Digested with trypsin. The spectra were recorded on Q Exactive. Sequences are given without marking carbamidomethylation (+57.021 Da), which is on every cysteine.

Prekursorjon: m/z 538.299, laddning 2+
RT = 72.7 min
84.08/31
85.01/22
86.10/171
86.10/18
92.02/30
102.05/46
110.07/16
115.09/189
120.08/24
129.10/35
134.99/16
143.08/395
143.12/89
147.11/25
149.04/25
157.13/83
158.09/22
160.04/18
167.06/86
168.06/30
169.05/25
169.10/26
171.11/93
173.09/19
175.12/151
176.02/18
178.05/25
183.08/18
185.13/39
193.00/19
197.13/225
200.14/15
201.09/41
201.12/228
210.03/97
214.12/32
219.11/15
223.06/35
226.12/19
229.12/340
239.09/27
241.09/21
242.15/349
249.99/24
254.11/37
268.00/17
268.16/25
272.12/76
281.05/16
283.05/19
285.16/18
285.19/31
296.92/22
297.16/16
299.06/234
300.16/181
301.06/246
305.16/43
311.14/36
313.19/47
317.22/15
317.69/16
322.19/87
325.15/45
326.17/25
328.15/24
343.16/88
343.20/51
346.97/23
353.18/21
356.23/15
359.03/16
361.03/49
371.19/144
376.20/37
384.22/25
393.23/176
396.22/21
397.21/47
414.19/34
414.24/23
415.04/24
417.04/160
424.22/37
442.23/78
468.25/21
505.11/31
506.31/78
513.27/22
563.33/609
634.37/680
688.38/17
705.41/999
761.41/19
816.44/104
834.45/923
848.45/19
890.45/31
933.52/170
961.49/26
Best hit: AAVEAAGLAFR
Match probability: 99%
Theoretical neutral mass: 1074.5822 Da; Intensity explained: 74%; Cleavages seen: 9 of 10; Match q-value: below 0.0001; Residues the ladder does not order: none
Peak assignments: 705.41 = y7+ | 834.45 = y8+ | 634.37 = y6+ | 563.33 = y5+ | 143.08 = b2+ | 242.15 = b3+ | 229.12 = int VE | 201.12 = int VE-CO | 115.09 = a2+ | 300.16 = int AVE | 393.23 = y3+ | 86.10 = immonium L/I | 933.52 = y9+ | 175.12 = y1+ | 371.19 = b4+ | 816.44 = y8-H2O+ | 171.11 = int AV | 143.12 = int AV-CO | 322.19 = y2+ | 157.13 = int LA-CO | 506.31 = y4+ | 442.23 = b5+ | 272.12 = int EAA | 343.20 = a4+ | 313.19 = int AAGL | 102.05 = immonium E | 305.16 = y2-NH3+ | 201.09 = int EA | 185.13 = int LA | 254.11 = int EAA-H2O | 376.20 = y3-NH3+ | 424.22 = b5-H2O+ | 120.08 = immonium F | 414.24 = a5+ | 513.27 = b6+ | 158.09 = y1-NH3+ | 353.18 = b4-H2O+ | 173.09 = int EA-CO | 183.08 = int EA-H2O | 688.38 = y7-NH3+ | 317.69 = y6++ | 219.11 = int AF